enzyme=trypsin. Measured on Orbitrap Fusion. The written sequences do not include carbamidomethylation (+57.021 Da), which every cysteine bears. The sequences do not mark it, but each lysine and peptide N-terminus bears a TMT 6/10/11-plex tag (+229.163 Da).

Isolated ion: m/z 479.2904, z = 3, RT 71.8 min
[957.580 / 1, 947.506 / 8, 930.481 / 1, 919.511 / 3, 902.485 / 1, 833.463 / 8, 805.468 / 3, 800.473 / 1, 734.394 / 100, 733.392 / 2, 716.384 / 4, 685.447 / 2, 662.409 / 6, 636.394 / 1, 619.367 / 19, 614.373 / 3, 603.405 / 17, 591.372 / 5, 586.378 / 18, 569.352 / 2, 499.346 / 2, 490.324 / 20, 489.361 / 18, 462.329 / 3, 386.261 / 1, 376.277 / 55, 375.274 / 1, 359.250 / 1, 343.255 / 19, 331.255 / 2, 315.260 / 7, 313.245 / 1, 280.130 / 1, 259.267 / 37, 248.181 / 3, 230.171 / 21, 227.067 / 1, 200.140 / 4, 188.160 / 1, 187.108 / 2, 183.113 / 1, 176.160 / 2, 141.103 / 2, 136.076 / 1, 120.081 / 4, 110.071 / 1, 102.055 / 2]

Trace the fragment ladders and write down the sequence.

The neutral mass of the precursor (m/z 479.2904, 3+) is 1434.849 Da.

y series from the C-terminal end, starting value H2O + H+ (19.018):
y1 376.277: +357.259 = K(+229.16)
y2 489.361: +113.084 = L/I
y3 603.405: +114.044 = N
Difference between MH+ and the last y ion: 832.45 = a gap, left open

We read the b series from the N-terminus, starting from a proton (1.007):
b1 343.255: +342.248 = L/I with the terminal +229.16
b2 490.324: +147.069 = F
b3 619.367: +129.043 = E
b4 734.394: +115.027 = D
b5 833.463: +99.069 = V
b6 947.506: +114.043 = N
From the last b ion to the whole peptide (MH+, less water): 470.34 = a gap (could be K(+229.16) + L/I, in either order)

It matches LFEDVNIK, which is 1434.849 Da by calculation. The mass differences alone cannot distinguish L from I.

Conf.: high
Peak annotations:
102.055 → immonium E
120.081 → immonium F
230.171 → intact tag
315.260 → a1
343.255 → b1
359.250 → y1-17
376.277 → y1
462.329 → a2
489.361 → y2
490.324 → b2
586.378 → y3-17
591.372 → a3
603.405 → y3
619.367 → b3
685.447 → y4-17
716.384 → b4-18
734.394 → b4
800.473 → y5-17
805.468 → a5
833.463 → b5
919.511 → a6
930.481 → b6-17
947.506 → b6